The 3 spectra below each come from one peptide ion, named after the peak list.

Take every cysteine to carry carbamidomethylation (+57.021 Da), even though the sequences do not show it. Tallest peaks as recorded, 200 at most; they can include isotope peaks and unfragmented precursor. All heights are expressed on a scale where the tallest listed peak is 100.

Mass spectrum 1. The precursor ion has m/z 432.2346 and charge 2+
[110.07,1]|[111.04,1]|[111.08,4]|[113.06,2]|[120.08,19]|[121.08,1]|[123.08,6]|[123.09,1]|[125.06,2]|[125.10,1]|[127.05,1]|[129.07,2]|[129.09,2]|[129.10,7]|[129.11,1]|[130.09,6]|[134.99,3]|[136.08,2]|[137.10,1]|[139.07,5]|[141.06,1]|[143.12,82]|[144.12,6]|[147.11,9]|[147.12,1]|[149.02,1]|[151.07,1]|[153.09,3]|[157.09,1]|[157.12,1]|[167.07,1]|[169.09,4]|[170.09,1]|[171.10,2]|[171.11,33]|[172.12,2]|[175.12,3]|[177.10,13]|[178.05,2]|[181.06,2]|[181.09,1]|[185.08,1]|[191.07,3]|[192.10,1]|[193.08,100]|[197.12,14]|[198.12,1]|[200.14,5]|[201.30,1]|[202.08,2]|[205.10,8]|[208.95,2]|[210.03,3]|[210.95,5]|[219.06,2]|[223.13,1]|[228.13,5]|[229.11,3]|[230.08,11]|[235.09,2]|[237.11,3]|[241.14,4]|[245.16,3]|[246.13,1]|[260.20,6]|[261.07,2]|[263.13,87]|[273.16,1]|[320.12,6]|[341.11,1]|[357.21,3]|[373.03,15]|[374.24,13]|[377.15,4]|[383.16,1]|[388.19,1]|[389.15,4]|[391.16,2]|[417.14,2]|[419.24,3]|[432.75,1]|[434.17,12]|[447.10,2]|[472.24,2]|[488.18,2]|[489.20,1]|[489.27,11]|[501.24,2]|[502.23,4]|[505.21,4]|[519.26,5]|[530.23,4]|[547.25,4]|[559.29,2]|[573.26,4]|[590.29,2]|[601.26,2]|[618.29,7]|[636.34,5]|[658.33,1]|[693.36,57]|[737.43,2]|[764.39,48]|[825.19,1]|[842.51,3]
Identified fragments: 120.08 Imm-F | 121.08 Imm-F 13C | 129.07 internal AG | 129.10 y1-H2O | 130.09 y1-NH3 | 143.12 a2 | 144.12 a2 13C | 147.11 y1 | 171.11 b2 | 172.12 b2 13C | 177.10 internal GF-CO | 200.14 a3 | 202.08 internal DN-CO | 205.10 internal GF | 228.13 b3 | 230.08 internal DN | 260.20 y2 | 320.12 internal GFD | 357.21 y3-NH3 | 374.24 y3 | 377.15 internal FDN | 391.16 internal AGFD | 434.17 internal GFDN | 472.24 y4-NH3 | 489.27 y4 | 636.34 y5 | 693.36 y6 | 764.39 y7
ID: VAGFDNIK
Confidence in the match: secure, 99%
Also possible: none close
Elemental formula: C39H62N10O12 | Mass error: -0.3 ppm | Matched intensity: 50% | Source protein: Ribulose bisphosphate carboxylase small subunit (cbbS, Q31NB2) | Position in protein: 89-96 | Residues whose order the peaks leave open: none

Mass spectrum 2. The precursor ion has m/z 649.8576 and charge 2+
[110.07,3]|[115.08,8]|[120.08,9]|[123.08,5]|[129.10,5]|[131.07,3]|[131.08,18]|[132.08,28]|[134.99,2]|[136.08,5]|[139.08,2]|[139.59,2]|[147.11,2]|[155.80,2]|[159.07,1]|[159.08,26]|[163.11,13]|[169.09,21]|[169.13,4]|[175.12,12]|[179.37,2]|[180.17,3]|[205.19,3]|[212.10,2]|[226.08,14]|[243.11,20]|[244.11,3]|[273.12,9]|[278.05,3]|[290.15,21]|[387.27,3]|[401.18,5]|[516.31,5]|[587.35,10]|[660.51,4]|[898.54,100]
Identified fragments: 131.08 a2 | 159.08 b2 | 175.12 y1 | 243.11 internal NQ | 244.11 internal NQ 13C | 273.12 b3 | 387.27 y3 | 401.18 b4 | 516.31 y4 | 587.35 y5 | 898.54 y8
ID: SANQPTLAEIVR
Confidence in the match: secure, 99%
Also possible: none close
Elemental formula: C55H95N17O19 | Mass error: +1.3 ppm | Matched intensity: 56% | Source protein: Twitching motility protein (Synpcc7942_2349, Q31KP0) | Position in protein: 43-54 | Residues whose order the peaks leave open: S1-A2, P5-L7, I10-V11

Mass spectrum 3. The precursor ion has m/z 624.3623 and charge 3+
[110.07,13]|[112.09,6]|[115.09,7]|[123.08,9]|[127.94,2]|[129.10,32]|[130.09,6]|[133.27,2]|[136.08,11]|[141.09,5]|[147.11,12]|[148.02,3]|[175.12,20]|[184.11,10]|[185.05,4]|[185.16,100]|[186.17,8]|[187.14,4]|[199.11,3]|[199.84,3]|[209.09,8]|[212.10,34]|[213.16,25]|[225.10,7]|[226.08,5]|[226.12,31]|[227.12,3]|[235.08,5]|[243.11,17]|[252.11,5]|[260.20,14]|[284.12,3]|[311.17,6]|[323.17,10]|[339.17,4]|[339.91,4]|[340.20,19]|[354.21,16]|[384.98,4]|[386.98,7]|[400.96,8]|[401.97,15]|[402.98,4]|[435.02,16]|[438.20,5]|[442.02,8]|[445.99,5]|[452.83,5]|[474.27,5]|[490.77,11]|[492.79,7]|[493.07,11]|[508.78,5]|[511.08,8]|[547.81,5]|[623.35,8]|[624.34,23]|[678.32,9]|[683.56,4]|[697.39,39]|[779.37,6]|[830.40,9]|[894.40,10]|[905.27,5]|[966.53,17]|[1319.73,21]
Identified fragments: 129.10 y1-H2O | 130.09 y1-NH3 | 147.11 y1 | 185.16 a2 | 186.17 a2 13C | 212.10 internal PGG | 213.16 b2 | 226.12 internal APG | 227.12 internal APG 13C | 260.20 y2 | 284.12 internal GPE | 340.20 internal PNK | 354.21 internal KPQ | 438.20 internal PGGPE | 547.81 y11 2+ | 623.35 internal PQKPTA | 697.39 y7 | 966.53 y10 | 1319.73 y13
ID: VLPNKPQKPTAPGGPELK
Confidence in the match: probable, 90%
Also possible: none close
Elemental formula: C85H143N23O24 | Mass error: -1.4 ppm | Matched intensity: 53% | Residues whose order the peaks leave open: V1-L2, P3-K5, P6-Q7, P9-A11, P12-E16

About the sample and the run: The sample under study is from Synechococcus elongatus PCC 7942 = FACHB-805. The protein sample was treated with trypsin for digestion. For these measurements the instrument was Q Exactive. The software merged each recognised isotope cluster into one peak at charge 1.